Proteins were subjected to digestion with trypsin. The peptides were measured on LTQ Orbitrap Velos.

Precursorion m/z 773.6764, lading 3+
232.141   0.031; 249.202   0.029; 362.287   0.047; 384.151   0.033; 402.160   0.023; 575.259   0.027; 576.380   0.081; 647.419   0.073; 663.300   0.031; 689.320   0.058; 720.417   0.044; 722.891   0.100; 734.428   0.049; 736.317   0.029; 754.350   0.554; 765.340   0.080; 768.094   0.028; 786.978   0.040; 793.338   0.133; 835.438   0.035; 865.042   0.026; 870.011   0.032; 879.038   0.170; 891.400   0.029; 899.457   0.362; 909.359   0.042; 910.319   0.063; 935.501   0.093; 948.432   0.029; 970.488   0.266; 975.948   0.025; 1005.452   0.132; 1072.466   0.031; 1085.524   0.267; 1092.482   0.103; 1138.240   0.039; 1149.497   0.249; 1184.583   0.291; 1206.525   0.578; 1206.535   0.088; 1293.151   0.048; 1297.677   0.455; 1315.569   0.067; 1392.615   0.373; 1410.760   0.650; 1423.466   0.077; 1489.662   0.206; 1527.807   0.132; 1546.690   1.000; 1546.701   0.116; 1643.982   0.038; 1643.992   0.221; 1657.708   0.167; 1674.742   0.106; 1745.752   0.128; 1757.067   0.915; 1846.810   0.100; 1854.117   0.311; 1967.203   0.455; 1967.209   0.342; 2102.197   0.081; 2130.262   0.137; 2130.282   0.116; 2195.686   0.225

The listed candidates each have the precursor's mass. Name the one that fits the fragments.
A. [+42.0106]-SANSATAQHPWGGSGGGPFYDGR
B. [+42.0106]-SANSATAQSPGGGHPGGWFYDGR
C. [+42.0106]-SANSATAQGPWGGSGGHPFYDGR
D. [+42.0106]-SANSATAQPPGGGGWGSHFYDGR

C, that is, [+42.0106]-SANSATAQGPWGGSGGHPFYDGR.

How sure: confident
Peak labels: y2 (232.14); b4-18 (384.15); b4 (402.16); y11^2 (575.26); y14-18^2 (736.32); y6 (754.35); y15-17^2 (765.34); y7 (891.40); y8 (948.43); y9 (1005.45); y10 (1092.48); y11 (1149.50); y12 (1206.53); y13 (1392.62); y14 (1489.66); y15 (1546.69); y16-17 (1657.71); y16 (1674.74); y17 (1745.75); y18 (1846.81)